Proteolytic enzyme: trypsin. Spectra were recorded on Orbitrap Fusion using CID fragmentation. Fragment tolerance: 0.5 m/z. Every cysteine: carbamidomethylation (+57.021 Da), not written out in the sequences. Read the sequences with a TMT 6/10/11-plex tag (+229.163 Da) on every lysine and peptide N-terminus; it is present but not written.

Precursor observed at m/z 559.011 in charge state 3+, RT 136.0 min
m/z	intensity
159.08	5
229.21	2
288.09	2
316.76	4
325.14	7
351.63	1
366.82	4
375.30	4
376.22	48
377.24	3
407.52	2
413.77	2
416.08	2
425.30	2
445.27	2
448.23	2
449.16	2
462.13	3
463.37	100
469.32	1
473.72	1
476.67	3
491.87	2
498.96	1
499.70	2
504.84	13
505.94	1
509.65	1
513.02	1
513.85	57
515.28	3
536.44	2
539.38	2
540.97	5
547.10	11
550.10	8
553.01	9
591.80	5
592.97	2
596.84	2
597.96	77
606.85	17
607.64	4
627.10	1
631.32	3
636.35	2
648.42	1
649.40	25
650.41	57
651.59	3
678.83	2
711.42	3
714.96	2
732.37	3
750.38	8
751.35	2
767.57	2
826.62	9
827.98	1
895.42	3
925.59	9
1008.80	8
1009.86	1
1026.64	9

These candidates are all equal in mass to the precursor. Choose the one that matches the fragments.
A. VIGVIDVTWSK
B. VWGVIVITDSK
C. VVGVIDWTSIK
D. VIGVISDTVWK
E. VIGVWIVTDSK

Selected: A, VIGVIDVTWSK. In terms of matched b and y ions, the counts are 14 for A, 3 for B, 1 for C, 5 for D and 5 for E.

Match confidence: 99%
Fragment assignments: 159.08 = immonium W | 325.14 = y3++ | 376.22 = y1 | 377.24 = y1 13C | 413.77 = b6++ | 463.37 = y2 or b7++ | 504.84 = b8-H2O++ | 513.85 = b8++ | 553.01 = precursor-H2O+++ | 597.96 = b9-H2O++ | 606.85 = b9++ | 631.32 = y3-H2O | 649.40 = y3 | 650.41 = b10++ | 711.42 = b5 | 732.37 = y4-H2O | 750.38 = y4 | 751.35 = y4 13C | 826.62 = b6 | 925.59 = b7 | 1026.64 = b8